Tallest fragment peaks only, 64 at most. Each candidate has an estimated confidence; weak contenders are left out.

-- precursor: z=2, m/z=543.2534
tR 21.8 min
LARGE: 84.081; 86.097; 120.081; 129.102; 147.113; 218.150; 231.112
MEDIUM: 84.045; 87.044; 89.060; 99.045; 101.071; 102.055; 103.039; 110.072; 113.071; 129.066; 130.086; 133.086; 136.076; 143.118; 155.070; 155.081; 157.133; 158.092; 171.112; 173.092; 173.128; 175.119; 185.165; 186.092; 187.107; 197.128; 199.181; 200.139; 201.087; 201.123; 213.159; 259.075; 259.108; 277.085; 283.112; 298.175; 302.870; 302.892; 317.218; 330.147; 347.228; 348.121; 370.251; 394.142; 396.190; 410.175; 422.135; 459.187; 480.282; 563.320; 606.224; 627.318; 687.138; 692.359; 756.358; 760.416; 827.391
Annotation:
147.113,y1
218.150,y2
317.218,y3
480.282,y4
627.318,y5
756.358,y6
827.391,y7
259.108,b2
330.147,b3
459.187,b4
606.224,b5
129.102,y1-H2O
130.086,y1-NH3
200.139,y2-H2O
201.123,y2-NH3
563.320,y5-CH4SO
692.359,y6-CH4SO
84.045,a1
231.112,a2
348.121,internal-AEM[Oxidation]
410.175,internal-M[Oxidation]YV
84.081,imm(K-NH3)
101.071,imm(Q)
102.055,imm(E)
120.081,imm(F)
136.076,imm(Y)
Sequence: [Gln->pyro-Glu]-QFAEM[Oxidation]YVAK
Confidence in the match: 99%
Modifications: cyclisation to pyroglutamate on the N-terminus and oxidation on M5
Formula: C50H72N10O15S
Precursor mass error: +2.1 ppm
Intensity explained: 51%
Bond coverage: 7 of 8
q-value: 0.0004
Source protein: Elongation factor 2 (Eef2, P58252)
Location: 227-235
Protein's organism: Mus musculus
Stretches of unproven order: Q1-F2

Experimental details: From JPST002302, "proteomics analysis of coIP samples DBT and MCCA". Material from Mus musculus was analysed. The sample: treatment: IgG control pull-down. The proteins had been digested by trypsin. Spectra were recorded on Q Exactive using HCD fragmentation.